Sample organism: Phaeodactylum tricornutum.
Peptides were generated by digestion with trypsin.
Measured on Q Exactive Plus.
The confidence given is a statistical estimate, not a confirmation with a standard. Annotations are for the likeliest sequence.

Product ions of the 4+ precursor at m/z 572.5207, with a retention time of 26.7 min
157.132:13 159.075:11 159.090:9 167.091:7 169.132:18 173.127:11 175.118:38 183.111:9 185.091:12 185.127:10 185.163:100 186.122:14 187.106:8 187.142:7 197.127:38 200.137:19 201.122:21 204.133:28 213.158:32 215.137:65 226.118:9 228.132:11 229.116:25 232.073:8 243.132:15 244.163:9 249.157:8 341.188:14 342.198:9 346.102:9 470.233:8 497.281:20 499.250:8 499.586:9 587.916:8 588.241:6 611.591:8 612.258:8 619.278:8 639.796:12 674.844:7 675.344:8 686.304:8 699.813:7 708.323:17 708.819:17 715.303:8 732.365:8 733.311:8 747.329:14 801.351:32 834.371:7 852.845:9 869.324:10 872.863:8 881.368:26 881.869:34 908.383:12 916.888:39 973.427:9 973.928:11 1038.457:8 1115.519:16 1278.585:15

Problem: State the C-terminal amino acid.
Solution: Lysine [K].

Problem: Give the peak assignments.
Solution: 204.133 [y2+] | 341.188 [y3+] | 470.233 [y4+] | 1115.519 [y9+] | 1278.585 [y10+] | 639.796 [y10++] | 708.323 [y11++] | 801.351 [y13++] | 881.368 [y14++] | 587.916 [y14+++] | 916.888 [y15++] | 611.591 [y15+++] | 973.427 [y16++] | 213.158 [b2+] | 342.198 [b3+] | 973.928 [b16++] | 186.122 [y2-H2O+] | 187.106 [y2-NH3+] | 699.813 [y11-NH3++] | 872.863 [y14-NH3++] | 908.383 [y15-NH3++] | 185.163 [a2+] | 157.132 [internal-LA-CO] | 185.127 [internal-LA] | 187.142 [internal-TL-CO] | 197.127 [internal-TL-H2O] | 201.122 [internal-VE-CO] | 215.137 [internal-TL] | 229.116 [internal-VE] | 232.073 [internal-AC(+57.02)] | 243.132 [internal-EL] | 708.819 [y11++ isotope] | 881.869 [y14++ isotope]

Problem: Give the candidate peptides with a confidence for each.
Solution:
#1 IVELAC(+57.02)GEHYTLC(+57.02)RDEHGK (99%)